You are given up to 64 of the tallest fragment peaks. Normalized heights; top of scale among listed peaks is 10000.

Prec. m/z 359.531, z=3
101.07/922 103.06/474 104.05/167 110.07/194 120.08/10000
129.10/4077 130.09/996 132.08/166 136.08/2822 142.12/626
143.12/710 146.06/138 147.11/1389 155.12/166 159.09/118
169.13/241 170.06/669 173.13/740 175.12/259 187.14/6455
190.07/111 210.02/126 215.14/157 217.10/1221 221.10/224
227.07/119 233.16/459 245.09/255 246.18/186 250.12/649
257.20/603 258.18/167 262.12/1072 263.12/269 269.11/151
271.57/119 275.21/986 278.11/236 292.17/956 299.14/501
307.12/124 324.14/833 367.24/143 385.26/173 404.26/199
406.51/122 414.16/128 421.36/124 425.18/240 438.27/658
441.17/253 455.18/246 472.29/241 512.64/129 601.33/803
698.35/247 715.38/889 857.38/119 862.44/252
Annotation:
  147.11 y1
  275.21 y2
  438.27 y3
  601.33 y4
  715.38 y5
  862.44 y6
  215.14 b2
  129.10 y1-H2O
  130.09 y1-NH3
  257.20 y2-H2O
  258.18 y2-NH3
  698.35 y5-NH3
  187.14 a2
  250.12 int NY-CO
  262.12 int FN
  278.11 int NY
  292.17 int YK
  425.18 int FNY
  441.17 int NYY
  120.08 immonium F
  136.08 immonium Y
Best candidate: TIFNYYKK (99%)
Modified residues: none | Theoretical neutral mass: 1075.5702 Da | Bond coverage: 6 of 7 | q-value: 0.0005 | Protein's organism: Neurospora crassa | Precursor neutral mass: 1075.571 Da | Order not fixed by the main ion series: T1-I2

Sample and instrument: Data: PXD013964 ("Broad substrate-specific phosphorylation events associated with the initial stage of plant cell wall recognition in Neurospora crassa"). This sample is of Neurospora crassa origin. Recorded for this sample: strain: FGSC 2489; genotype: wild type; medium: Vogel's salts, pre-grown on 2% sucrose; treatment: D-galacturonic acid + L-rhamnose; dose: 1 mM each; time: 2 minute. Proteolytic enzyme: trypsin. The mass spectrometer was Q Exactive.